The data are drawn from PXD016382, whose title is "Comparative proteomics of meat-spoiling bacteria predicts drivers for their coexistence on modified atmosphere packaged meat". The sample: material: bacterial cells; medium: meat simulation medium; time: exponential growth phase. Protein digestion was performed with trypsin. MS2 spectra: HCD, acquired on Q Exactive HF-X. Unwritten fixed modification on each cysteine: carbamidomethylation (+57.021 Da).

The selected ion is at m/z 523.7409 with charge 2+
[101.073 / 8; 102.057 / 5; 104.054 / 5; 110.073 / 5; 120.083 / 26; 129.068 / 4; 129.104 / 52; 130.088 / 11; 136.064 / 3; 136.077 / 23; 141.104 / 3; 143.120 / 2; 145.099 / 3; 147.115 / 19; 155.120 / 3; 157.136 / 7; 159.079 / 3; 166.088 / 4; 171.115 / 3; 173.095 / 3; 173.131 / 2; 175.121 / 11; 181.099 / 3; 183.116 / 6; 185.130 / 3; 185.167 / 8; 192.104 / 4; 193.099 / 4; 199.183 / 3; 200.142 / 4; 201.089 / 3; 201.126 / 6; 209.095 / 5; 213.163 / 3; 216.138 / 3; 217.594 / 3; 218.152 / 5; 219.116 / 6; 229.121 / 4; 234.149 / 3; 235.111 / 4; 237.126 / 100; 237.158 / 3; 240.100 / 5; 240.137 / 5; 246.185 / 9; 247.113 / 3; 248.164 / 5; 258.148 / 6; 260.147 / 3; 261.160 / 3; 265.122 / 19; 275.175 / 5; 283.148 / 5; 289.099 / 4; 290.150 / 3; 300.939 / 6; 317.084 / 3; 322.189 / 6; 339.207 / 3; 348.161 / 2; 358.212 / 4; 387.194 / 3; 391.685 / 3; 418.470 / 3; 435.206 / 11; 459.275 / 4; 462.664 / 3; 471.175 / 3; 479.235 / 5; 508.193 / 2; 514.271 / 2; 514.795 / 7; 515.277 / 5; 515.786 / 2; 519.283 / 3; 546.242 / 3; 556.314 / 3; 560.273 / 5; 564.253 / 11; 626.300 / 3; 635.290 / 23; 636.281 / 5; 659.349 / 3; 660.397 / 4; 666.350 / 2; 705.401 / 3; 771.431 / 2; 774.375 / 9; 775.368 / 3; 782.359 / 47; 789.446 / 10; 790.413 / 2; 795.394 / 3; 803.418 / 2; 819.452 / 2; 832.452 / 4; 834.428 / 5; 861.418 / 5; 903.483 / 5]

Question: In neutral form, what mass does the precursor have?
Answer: 1045.467 Da, from (m/z − 1.00728) × 2.

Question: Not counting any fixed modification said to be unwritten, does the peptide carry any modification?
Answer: No reportable modification.

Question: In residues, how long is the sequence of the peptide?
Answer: Residues: 8.

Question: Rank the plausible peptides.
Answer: TYFAECQK - 0.99

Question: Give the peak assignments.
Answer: 101.073: immonium Q | 102.057: immonium E | 120.083: immonium F | 129.104: y1-H2O | 130.088: y1-NH3 | 136.077: immonium Y | 147.115: y1 | 173.095: internal-AE-CO | 201.089: internal-AE | 219.116: internal-FA | 237.126: a2 | 247.113: b2-H2O | 258.148: y2-NH3 | 265.122: b2 | 275.175: y2 | 289.099: internal-CQ | 348.161: internal-FAE | 391.685: y6²⁺ | 435.206: y3 | 508.193: internal-FAEC | 546.242: y4-H2O | 564.253: y4 | 635.290: y5 | 782.359: y6

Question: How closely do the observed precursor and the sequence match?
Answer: The error is +12.8 ppm, given a calculated m/z of 523.7342.

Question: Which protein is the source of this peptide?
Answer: GNAT family N-acetyltransferase (MX635_00825, A0AAW8R9N5, Carnobacterium divergens), residues 112 to 119; number of other genes with the same peptide: 1.

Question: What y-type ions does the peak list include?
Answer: y1, y2, y3, y4, y5 and y6.

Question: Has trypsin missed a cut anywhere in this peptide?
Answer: There are none.